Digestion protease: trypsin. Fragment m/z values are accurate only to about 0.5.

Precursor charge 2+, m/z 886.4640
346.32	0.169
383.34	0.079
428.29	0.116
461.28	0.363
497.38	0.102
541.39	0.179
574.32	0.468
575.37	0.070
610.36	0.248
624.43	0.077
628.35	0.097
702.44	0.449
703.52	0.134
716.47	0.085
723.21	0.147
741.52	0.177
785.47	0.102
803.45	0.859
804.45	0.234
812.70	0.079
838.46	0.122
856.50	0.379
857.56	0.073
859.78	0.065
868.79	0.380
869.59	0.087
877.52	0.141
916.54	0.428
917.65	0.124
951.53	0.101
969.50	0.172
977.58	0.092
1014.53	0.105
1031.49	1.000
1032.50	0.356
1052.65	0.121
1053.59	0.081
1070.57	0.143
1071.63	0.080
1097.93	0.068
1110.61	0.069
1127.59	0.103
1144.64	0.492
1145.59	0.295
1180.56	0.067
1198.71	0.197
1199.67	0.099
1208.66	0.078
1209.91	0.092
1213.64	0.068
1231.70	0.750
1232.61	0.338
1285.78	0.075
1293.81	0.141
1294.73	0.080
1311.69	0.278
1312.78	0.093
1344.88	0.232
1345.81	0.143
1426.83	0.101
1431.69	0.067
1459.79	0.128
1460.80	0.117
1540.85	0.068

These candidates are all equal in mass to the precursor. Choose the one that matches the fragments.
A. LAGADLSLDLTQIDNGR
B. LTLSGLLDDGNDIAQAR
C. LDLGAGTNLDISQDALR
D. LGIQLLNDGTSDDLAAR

Result: A, LAGADLSLDLTQIDNGR. Tally of matched b and y ions: 22 for A, 1 for B, 3 for C and 1 for D.

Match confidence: 0.99
Interpreted peaks: 346.32 [y(3)], 461.28 [y(4)], 574.32 [y(5)], 702.44 [y(6)], 803.45 [y(7)], 916.54 [y(8)], 1031.49 [y(9)], 1144.64 [y(10)], 1231.70 [y(11)], 1344.88 [y(12)], 1459.79 [y(13)], 428.29 [b(5)], 541.39 [b(6)], 628.35 [b(7)], 741.52 [b(8)], 856.50 [b(9)], 969.50 [b(10)], 1070.57 [b(11)], 1198.71 [b(12)], 1311.69 [b(13)], 1426.83 [b(14)], 1540.85 [b(15)], 1014.53 [y(9)-NH3], 1127.59 [y(10)-NH3], 1213.64 [y(11)-H2O], 610.36 [b(7)-H2O], 838.46 [b(9)-H2O], 951.53 [b(10)-H2O], 1052.65 [b(11)-H2O], 1180.56 [b(12)-H2O], 1293.81 [b(13)-H2O], 785.47 [y(7)-H2O or y(15)-H2O²⁺], 877.52 [precursor-H2O²⁺], 575.37 [y(5) 13C], 703.52 [y(6) 13C], 804.45 [y(7) 13C], 857.56 [b(9) 13C], 917.65 [y(8) 13C], 1032.50 [y(9) 13C], 1053.59 [b(11)-H2O 13C], 1071.63 [b(11) 13C], 1145.59 [y(10) 13C], 1199.67 [b(12) 13C], 1232.61 [y(11) 13C], 1312.78 [b(13) 13C], 1345.81 [y(12) 13C], 1460.80 [y(13) 13C]